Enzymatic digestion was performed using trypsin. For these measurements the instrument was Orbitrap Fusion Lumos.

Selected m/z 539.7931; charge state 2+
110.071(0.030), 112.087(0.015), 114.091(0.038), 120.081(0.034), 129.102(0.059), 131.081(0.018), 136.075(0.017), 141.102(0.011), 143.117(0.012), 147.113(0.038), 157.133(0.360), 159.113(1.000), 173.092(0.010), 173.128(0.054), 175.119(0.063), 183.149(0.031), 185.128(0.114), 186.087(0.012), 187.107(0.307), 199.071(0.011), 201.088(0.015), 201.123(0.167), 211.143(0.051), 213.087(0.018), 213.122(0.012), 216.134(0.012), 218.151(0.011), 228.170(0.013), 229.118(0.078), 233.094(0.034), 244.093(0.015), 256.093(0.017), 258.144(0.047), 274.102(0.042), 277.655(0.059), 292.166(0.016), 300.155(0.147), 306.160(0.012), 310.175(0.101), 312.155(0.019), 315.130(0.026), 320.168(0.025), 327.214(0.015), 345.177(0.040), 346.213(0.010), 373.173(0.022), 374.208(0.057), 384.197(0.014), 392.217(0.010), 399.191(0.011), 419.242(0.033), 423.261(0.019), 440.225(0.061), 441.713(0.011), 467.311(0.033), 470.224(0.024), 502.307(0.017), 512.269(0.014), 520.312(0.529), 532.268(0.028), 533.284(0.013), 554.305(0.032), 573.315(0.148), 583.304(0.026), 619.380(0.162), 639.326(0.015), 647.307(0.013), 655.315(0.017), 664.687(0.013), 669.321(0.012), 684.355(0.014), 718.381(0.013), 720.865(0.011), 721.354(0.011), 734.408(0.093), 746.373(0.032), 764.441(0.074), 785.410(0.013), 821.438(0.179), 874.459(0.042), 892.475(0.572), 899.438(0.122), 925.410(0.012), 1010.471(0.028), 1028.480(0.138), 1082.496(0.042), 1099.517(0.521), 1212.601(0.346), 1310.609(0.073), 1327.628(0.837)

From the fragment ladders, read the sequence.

The precursor has m/z 539.7931 and charge 2+, which gives a neutral mass of 1077.572 Da.

Here is the y series, read from the C-terminus and starting from water plus a proton (19.018):
y1 147.113: +128.095 = K
y2 310.175: +163.062 = Y
y3 423.261: +113.086 = L/I
y4 520.312: +97.051 = P
y5 619.380: +99.068 = V
y6 734.408: +115.028 = D
y7 821.438: +87.030 = S
y8 892.475: +71.037 = A
The last y ion falls 186.10 short of MH+, which corresponds to possibly S + V (order not shown)

b ladder, starting at 1.007 for a proton, read from the N-terminus:
b2 187.107: +186.100 = possibly S + V (order not shown)
b3 258.144: +71.037 = A
b4 345.177: +87.033 = S

The steps fix <gap 186.100>ASDVPLYK, where a mass stands for residues that they leave open. Leu and Ile weigh the same, so both are written L.

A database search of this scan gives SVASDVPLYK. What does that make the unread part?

186.100 Da is SV, whose residues add up to 186.100.
Peptide mass: 1077.571 Da (calculated).

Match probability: 0.99
Assignments: {"129.102": "y1-H2O", "136.075": "imm. Y", "147.113": "y1", "159.113": "a2", "183.149": "PL-CO internal", "187.107": "b2", "211.143": "PL internal", "256.093": "ASD-H2O internal", "258.144": "b3", "274.102": "ASD internal", "292.166": "y2-H2O", "310.175": "y2", "312.155": "DVP internal", "345.177": "b4", "373.173": "VASD internal", "374.208": "PLY internal", "423.261": "y3", "520.312": "y4", "619.380": "y5", "734.408": "y6", "821.438": "y7", "874.459": "y8-H2O", "892.475": "y8"}